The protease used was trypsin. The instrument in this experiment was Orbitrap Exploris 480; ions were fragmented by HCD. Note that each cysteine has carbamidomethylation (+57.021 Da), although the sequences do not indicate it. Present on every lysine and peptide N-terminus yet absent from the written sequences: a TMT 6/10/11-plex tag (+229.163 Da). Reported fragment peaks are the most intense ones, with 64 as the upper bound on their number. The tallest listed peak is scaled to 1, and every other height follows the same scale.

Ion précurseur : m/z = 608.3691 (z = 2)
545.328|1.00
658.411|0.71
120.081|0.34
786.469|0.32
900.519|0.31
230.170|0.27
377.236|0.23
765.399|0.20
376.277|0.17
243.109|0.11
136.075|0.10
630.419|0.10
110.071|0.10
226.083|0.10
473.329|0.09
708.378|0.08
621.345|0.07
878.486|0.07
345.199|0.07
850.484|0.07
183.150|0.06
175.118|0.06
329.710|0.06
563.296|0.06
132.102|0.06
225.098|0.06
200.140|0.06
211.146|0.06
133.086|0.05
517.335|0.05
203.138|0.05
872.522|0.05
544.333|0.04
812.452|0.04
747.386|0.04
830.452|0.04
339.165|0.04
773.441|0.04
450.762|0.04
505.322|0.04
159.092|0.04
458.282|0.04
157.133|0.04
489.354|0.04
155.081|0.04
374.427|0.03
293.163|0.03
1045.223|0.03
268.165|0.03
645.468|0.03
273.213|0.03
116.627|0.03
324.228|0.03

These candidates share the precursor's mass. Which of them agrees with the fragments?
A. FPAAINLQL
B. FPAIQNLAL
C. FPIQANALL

B.

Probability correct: 99%
Peaks accounted for:
m/z 120.081: immonium F
m/z 132.102: y1+
m/z 203.138: y2+
m/z 230.170: cleaved tag
m/z 243.109: QN internal
m/z 377.236: b1+
m/z 517.335: a3+
m/z 545.328: b3+
m/z 630.419: a4+
m/z 658.411: b4+
m/z 786.469: b5+
m/z 872.522: a6+
m/z 900.519: b6+